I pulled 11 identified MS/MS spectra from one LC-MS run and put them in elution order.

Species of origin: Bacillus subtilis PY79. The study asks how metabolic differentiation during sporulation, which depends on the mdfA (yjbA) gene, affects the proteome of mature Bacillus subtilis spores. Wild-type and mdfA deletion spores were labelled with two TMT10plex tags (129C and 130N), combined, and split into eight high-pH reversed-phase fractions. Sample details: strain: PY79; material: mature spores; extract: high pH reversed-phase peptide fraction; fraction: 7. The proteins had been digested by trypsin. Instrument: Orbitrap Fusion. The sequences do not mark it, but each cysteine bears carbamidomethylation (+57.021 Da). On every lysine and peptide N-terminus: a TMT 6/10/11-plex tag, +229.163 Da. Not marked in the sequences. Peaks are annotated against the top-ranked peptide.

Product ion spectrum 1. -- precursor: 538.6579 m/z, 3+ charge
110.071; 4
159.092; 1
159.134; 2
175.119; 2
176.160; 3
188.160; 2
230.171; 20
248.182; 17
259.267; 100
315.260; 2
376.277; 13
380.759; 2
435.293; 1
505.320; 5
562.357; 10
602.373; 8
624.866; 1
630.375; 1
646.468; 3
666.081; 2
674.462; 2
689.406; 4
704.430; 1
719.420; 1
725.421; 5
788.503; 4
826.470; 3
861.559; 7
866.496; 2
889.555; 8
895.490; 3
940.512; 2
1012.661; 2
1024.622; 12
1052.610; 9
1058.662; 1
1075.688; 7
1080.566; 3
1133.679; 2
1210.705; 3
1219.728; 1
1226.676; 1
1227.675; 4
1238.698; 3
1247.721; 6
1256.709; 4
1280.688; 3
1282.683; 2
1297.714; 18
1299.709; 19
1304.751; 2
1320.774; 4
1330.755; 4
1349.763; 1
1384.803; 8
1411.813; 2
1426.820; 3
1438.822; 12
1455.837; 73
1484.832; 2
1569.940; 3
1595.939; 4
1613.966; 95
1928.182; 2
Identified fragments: precursor (1613.966) | whole tag (230.171) | y1 (376.277) | a5 (1024.622) | y2 (562.357) | b5 (1052.610) | b4 (889.555) | a4 (861.559) | y3 (725.421) | b3 (788.503) | b6 (1238.698) | a6 (1210.705) | y4 (826.470) | a2 (646.468) | y5 (940.512) | b2 (674.462) | imm W (159.092)
Best match: SKNTYWK (90%)
Species: Bacillus subtilis
Precursor neutral mass: 1612.952 Da
Residues whose order the peaks leave open: S1-K2

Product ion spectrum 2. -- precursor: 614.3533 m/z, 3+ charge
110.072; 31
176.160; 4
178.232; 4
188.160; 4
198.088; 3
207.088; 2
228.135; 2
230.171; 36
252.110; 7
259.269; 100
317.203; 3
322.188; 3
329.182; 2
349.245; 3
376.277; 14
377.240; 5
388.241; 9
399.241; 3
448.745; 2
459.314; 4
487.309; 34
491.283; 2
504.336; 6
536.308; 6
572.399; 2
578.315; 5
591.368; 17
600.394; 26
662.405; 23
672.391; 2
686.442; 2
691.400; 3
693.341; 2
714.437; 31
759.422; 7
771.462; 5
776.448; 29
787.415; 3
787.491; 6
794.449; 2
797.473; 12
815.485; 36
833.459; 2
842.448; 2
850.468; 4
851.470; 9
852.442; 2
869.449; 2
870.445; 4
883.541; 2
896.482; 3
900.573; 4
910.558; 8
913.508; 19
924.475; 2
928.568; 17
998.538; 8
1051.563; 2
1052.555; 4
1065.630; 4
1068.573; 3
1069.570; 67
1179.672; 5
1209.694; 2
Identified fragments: b6 (815.485) | whole tag (230.171) | b3 (487.309) | imm H (110.072) | b5 (714.437) | y5 (776.448) | b4 (600.394) | y4 (662.405) | y6 (913.508) | y3 (591.368) | b7 (928.568) | y1 (376.277) | b6-H2O (797.473) | b2 (388.241) | b7-H2O (910.558) | y5-NH3 (759.422) | int(HN) (252.110) | y2 (504.336) | a6 (787.491) | b9 (1179.672) | b8 (1065.630) | a7 (900.573) | a3 (459.314) | y6-NH3 (896.482) | b1 (317.203) | a5 (686.442) | a4 (572.399) | int(INT) (329.182) | int(IN) (228.135) | y6-NH3^2 (448.745)
Best match: SAVINTLHNASQK (90%)
Species: Bacillus subtilis
Precursor neutral mass: 1840.038 Da
Residues whose order the peaks leave open: none
Likely also present: FGGSICK, charge 2, m/z 613.85; its peaks: b3 (491.283) | y2 (536.308) | b4 (578.315) | b5 (691.400) | y6 (850.468)

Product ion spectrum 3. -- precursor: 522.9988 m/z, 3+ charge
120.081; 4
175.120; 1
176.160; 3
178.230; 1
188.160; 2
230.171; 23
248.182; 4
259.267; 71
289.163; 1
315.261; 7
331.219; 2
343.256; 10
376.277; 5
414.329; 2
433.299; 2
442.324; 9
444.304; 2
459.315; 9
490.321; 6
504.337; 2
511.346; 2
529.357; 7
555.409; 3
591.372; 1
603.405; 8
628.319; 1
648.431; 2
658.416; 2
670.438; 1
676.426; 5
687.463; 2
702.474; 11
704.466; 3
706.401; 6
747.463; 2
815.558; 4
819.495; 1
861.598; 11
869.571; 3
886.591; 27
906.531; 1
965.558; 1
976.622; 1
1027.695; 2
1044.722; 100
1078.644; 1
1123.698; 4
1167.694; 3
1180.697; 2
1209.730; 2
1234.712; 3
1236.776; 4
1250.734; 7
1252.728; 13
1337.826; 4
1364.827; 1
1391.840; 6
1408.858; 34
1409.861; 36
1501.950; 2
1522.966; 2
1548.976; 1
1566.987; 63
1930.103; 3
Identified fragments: precursor (1566.987) | whole tag (230.171) | y4 (861.598) | b4 (706.401) | y1 (376.277) | y7 (1236.776) | imm F (120.081) | y6 (1123.698) | y2 (433.299) | b1 (331.219) | y3 (504.337) | b2 (444.304) | b3 (591.372) | y5 (976.622)
Best match: TLFDKAGK (90%)
Species: Bacillus subtilis
Precursor neutral mass: 1565.975 Da
Residues whose order the peaks leave open: none

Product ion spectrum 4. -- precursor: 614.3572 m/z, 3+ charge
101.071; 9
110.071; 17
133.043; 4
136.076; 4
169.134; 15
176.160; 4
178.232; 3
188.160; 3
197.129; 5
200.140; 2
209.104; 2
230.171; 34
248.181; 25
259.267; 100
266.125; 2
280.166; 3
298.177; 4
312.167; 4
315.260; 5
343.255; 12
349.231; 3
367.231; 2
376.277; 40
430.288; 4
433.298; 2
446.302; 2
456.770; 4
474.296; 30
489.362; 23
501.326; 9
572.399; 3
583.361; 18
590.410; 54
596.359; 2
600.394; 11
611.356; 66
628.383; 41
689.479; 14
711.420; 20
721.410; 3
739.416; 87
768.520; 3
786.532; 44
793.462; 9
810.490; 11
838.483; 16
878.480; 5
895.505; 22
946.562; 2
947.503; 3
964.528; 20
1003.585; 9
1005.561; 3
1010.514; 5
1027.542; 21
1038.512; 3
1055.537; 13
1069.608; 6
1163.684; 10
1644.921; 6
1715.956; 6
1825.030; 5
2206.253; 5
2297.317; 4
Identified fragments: b4 (739.416) | b3 (611.356) | y3 (590.410) | y5 (786.532) | y1 (376.277) | whole tag (230.171) | b2 (474.296) | y2 (489.362) | b6 (895.505) | a7 (1027.542) | a4 (711.420) | a3 (583.361) | imm H (110.071) | b5 (838.483) | int(PV-CO) (169.134) | y4 (689.479) | b7 (1055.537) | b1 (343.255) | a5 (810.490) | imm Q (101.071) | y7 (1003.585) | b6-NH3 (878.480) | a1 (315.260) | int(PV) (197.129) | imm C(cam) (133.043) | int(PVT) (298.177) | b4-H2O (721.410) | b7-NH3 (1038.512) | y5-H2O (768.520) | y3-H2O (572.399) | int(PVT-H2O) (280.166) | int(HQ) (266.125) | a2 (446.302) | y6 (946.562)
Best match: LMHQVGCPVTIK (99%)
Species: Bacillus subtilis
Precursor neutral mass: 1840.050 Da
Residues whose order the peaks leave open: none

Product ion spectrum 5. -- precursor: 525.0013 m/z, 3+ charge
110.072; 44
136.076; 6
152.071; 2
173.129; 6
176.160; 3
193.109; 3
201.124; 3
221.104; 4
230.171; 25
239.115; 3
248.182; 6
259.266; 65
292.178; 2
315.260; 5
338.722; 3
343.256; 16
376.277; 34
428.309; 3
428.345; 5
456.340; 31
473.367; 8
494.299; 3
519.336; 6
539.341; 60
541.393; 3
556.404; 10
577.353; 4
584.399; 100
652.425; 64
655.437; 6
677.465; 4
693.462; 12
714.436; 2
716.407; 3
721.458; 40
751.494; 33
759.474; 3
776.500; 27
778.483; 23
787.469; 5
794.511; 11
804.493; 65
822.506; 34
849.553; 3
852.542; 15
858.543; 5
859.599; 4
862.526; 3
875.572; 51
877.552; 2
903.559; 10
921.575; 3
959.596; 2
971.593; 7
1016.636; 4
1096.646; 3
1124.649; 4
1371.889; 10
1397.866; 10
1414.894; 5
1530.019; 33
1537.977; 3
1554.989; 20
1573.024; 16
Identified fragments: b3 (584.399) | b5-H2O (804.493) | y3 (652.425) | y2 (539.341) | imm H (110.072) | b4 (721.458) | b5 (822.506) | y1 (376.277) | y4 (751.494) | b2 (456.340) | whole tag (230.171) | b1 (343.256) | y5 (852.542) | a4 (693.462) | a5 (794.511) | a3 (556.404) | b6-H2O (903.559) | y6-H2O (971.593) | int(TV-CO) (173.129) | imm Y (136.076) | a2 (428.345) | a1 (315.260) | int(HT-H2O) (221.104) | int(TV) (201.124) | b6 (921.575) | int(HT) (239.115)
Best match: LIQHTVLYK (99%)
Species: Bacillus subtilis
Precursor neutral mass: 1571.982 Da
Residues whose order the peaks leave open: none

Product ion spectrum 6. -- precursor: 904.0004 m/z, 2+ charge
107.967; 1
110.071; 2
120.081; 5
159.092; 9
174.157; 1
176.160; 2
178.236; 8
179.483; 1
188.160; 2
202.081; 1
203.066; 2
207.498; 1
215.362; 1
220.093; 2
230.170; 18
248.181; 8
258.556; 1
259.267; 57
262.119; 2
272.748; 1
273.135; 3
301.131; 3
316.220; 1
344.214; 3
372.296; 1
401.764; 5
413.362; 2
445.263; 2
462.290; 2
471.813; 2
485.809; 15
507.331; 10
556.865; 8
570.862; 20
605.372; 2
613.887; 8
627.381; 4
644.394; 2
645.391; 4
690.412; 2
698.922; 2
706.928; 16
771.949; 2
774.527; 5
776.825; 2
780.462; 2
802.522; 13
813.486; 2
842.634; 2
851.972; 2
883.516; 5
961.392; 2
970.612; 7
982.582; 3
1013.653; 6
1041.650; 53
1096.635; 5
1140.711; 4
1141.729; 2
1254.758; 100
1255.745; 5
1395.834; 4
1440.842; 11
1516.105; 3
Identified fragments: b8 (1254.758) | b6 (1041.650) | b7^2 (570.862) | whole tag (230.170) | b3 (802.522) | b9 (1440.842) | imm W (159.092) | b5 (970.612) | a6 (1013.653) | a3 (774.527) | imm F (120.081) | b7 (1140.711) | b1 (344.214) | int(NW-CO) (273.135) | int(NW) (301.131) | y2-NH3 (203.066) | b2 (445.263) | int(FN) (262.119) | y2 (220.093) | y2-H2O (202.081) | a1 (316.220)
Best match: NTKPAAVNWFNS (99%)
Species: Bacillus subtilis
Precursor neutral mass: 1805.986 Da
Residues whose order the peaks leave open: P4-A5, N11-S12

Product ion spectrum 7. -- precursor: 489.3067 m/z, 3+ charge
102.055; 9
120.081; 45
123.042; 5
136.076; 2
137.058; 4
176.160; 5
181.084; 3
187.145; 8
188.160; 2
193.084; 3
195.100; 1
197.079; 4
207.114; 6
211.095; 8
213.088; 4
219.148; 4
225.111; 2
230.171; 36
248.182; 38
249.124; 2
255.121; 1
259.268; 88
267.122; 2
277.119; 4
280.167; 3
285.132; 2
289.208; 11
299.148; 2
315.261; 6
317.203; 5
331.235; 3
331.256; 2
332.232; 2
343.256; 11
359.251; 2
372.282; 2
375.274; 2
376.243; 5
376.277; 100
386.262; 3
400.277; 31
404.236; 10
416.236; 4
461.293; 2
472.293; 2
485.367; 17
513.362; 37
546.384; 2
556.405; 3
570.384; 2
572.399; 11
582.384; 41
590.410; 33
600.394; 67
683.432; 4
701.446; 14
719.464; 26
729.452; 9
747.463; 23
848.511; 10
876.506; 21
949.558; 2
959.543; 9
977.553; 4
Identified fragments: y1 (376.277) | b4 (600.394) | imm F (120.081) | b4-H2O (582.384) | b3 (513.362) | whole tag (230.171) | y3 (590.410) | b2 (400.277) | a5 (719.464) | b5 (747.463) | b6 (876.506) | a3 (485.367) | y4-H2O (701.446) | y3-H2O (572.399) | b1 (343.256) | y5-H2O (848.511) | b5-H2O (729.452) | b7-H2O (959.543) | imm E (102.055) | a1 (315.261) | b7 (977.553) | int(FE) (277.119) | a7 (949.558) | y1-NH3 (359.251) | int(FE-CO) (249.124) | a2 (372.282)
Best match: LGISFETIK (99%)
Species: Bacillus subtilis
Precursor neutral mass: 1464.898 Da
Residues whose order the peaks leave open: none

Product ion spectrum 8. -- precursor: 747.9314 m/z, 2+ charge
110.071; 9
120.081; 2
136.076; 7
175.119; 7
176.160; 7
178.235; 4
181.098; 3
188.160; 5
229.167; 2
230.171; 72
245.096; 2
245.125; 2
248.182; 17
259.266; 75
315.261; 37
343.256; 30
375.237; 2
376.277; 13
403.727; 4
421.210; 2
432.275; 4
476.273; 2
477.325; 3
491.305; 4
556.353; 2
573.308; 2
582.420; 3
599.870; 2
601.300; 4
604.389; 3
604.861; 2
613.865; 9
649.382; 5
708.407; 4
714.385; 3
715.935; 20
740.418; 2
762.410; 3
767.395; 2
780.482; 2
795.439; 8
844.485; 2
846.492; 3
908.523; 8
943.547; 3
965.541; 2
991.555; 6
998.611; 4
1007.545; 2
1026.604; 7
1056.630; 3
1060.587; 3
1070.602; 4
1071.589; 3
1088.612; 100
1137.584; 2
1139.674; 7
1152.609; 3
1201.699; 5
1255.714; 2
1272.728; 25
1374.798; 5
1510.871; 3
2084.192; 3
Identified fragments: y10-CH4SO (1088.612) | whole tag (230.171) | a1 (315.261) | b1 (343.256) | precursor-CH4SO^2 (715.935) | y8 (908.523) | y7 (795.439) | imm Y (136.076) | y1 (175.119) | y9-CH4SO (991.555) | y6 (708.407) | b7-CH4SO (943.547) | b8-CH4SO (1056.630) | y10 (1152.609) | b7 (1007.545) | y2-NH3 (245.125) | b6-CH4SO (780.482) | b6 (844.485) | y3 (375.237)
Best match: IPM[Oxidation]ISGYILSR (99%)
Species: Bacillus subtilis
Precursor neutral mass: 1493.848 Da
Residues whose order the peaks leave open: P2-M3, L9-S10
Likely also present: FKEYLSAVNQLDK, charge 3, m/z 748.11; its peaks: y1 (376.277) | y2 (491.305) | y3 (604.389) | y5 (846.492) | b4 (1026.604) | b9 (1510.871)

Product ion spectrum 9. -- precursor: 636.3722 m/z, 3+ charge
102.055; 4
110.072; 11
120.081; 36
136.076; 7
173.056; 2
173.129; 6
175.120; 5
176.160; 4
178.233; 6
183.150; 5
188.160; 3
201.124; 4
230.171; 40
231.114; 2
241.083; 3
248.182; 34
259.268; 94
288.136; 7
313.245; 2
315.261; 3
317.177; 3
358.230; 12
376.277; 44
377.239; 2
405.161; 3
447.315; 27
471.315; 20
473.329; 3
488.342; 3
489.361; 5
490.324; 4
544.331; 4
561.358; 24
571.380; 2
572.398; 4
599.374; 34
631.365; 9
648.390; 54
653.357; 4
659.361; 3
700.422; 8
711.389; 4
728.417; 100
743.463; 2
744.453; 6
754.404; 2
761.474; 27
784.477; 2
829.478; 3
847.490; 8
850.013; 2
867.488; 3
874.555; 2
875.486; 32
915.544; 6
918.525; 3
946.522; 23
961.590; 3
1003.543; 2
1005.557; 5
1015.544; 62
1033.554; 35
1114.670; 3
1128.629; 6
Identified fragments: b4 (728.417) | b7-H2O (1015.544) | y4 (648.390) | y1 (376.277) | whole tag (230.171) | imm F (120.081) | b7 (1033.554) | b3 (599.374) | b5 (875.486) | y5 (761.474) | y2 (447.315) | y3 (561.358) | b6 (946.522) | b2 (471.315) | b1 (358.230) | y4-NH3 (631.365) | a4 (700.422) | a5 (847.490) | y5-NH3 (744.453) | b8-H2O (1128.629) | int(SI-CO) (173.129) | a7 (1005.557) | y3-NH3 (544.331) | imm E (102.055) | b4-NH3 (711.389) | int(SI) (201.124) | y7 (961.590) | a6 (918.525) | y5-H2O (743.463) | a3 (571.380) | y6 (874.555)
Best match: QLQEFASILSNAK (99%)
Species: Bacillus subtilis
Precursor neutral mass: 1906.095 Da
Residues whose order the peaks leave open: none

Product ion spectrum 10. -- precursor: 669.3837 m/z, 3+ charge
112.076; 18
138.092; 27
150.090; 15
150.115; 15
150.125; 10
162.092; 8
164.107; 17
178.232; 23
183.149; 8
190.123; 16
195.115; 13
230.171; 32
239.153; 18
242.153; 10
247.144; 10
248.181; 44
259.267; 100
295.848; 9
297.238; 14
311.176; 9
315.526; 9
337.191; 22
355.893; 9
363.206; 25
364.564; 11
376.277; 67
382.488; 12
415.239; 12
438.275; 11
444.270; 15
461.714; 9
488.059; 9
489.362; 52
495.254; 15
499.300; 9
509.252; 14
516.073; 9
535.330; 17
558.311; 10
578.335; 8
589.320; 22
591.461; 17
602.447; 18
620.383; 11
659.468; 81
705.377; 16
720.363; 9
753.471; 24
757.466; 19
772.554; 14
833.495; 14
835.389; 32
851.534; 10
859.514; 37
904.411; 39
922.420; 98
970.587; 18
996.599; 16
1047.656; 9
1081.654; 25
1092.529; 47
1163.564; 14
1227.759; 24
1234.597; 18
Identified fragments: b6 (922.420) | y4 (659.468) | y1 (376.277) | y2 (489.362) | b8 (1092.529) | b6-H2O (904.411) | b5 (835.389) | whole tag (230.171) | b3 (589.320) | b10 (1234.597) | y3 (602.447) | b9 (1163.564) | y5 (772.554) | int(IGA) (242.153) | b4 (720.363)
Best match: FPDMDSIGAAIGILK (99%)
Species: Bacillus subtilis
Precursor neutral mass: 2005.129 Da
Residues whose order the peaks leave open: F1-D3, I7-G8

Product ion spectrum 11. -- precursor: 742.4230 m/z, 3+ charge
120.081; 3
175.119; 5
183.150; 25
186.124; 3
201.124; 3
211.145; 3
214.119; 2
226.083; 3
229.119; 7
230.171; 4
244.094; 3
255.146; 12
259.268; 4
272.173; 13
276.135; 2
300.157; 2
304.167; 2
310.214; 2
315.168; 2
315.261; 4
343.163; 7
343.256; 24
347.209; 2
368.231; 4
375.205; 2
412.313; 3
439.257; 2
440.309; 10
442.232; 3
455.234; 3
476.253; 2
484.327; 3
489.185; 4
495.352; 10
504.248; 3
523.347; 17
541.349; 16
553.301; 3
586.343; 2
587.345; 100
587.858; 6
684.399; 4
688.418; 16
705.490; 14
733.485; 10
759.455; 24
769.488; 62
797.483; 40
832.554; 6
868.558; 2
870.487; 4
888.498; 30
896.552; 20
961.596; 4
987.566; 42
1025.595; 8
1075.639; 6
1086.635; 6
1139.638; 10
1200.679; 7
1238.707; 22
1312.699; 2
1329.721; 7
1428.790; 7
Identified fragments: b3 (587.345) | a5 (769.488) | y9 (987.566) | b5 (797.483) | y8 (888.498) | int(PI-CO) (183.150) | b1 (343.256) | y7 (759.455) | b9 (1238.707) | b6 (896.552) | b3-CH4SO (523.347) | y6 (688.418) | y5 (541.349) | y2 (272.173) | y2-NH3 (255.146) | b8 (1139.638) | b2 (440.309) | b5-CH4SO (733.485) | b7 (1025.595) | y11 (1200.679) | int(VEN) (343.163) | y12 (1329.721) | y13 (1428.790) | int(VE) (229.119) | b8-CH4SO (1075.639) | b6-CH4SO (832.554) | y10 (1086.635) | y1 (175.119) | whole tag (230.171) | b4 (684.399) | b7-CH4SO (961.596) | y3-NH3 (368.231) | y8-H2O (870.487) | a1 (315.261) | int(EN) (244.094) | int(PI) (211.145) | y4 (484.327) | a2 (412.313) | imm F (120.081) | int(EN-H2O) (226.083) | int(VE-CO) (201.124) | int(NV-CO) (186.124) | int(PM[Oxidation]PI) (455.234) | int(PIVEN) (553.301) | int(VENV) (442.232) | int(FGV) (304.167) | a6 (868.558) | int(VEA) (300.157) | int(PIVE) (439.257) | int(NV) (214.119) | int(AFGV) (375.205) | y12-NH3 (1312.699) | int(PIV) (310.214) | int(AFG) (276.135)
Best match: LPM[Oxidation]PIVENVVEAFGVLPR (99%)
Species: Bacillus subtilis
Precursor neutral mass: 2224.247 Da
Residues whose order the peaks leave open: V15-L16